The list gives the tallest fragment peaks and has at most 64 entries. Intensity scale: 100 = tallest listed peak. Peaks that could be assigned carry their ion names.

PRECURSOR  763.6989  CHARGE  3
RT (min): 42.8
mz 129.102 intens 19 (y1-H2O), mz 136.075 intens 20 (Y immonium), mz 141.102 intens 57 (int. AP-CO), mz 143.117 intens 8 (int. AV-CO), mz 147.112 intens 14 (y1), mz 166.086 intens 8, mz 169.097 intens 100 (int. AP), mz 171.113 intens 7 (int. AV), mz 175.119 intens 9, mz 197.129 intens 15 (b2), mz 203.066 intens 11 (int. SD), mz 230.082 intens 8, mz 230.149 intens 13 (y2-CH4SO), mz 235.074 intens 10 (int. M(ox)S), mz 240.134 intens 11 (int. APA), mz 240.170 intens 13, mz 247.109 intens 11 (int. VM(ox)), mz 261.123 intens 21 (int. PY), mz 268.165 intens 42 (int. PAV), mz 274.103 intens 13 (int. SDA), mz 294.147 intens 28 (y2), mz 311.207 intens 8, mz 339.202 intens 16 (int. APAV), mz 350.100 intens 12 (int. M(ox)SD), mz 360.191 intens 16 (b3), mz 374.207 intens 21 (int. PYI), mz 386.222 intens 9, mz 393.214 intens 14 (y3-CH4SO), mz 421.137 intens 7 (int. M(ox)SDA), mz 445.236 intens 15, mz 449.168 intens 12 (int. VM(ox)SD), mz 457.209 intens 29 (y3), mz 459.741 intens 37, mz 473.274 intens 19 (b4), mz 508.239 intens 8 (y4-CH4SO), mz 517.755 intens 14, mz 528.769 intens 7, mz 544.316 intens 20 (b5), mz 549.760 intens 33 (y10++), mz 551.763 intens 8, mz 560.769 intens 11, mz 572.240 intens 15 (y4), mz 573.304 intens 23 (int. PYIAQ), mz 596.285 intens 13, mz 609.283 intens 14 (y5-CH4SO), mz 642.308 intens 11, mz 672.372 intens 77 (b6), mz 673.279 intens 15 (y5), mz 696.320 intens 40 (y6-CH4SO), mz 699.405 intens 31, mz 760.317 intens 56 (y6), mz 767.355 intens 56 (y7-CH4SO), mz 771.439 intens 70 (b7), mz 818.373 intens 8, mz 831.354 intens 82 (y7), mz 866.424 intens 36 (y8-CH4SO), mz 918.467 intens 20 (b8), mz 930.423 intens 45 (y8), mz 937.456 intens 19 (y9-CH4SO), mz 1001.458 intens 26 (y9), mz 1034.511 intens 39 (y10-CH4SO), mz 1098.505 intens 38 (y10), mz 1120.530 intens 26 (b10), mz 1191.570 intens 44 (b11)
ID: VPYIAQVM(ox)SDAPAVASTDYM(ox)K
Probability: 98%
Also possible: n/a
Chemical formula: C100H157N23O34S2
Residues whose order the peaks leave open: V1-P2, S9-D10

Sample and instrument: Protease for the digest: trypsin. Instrument: Q Exactive; fragmentation: HCD.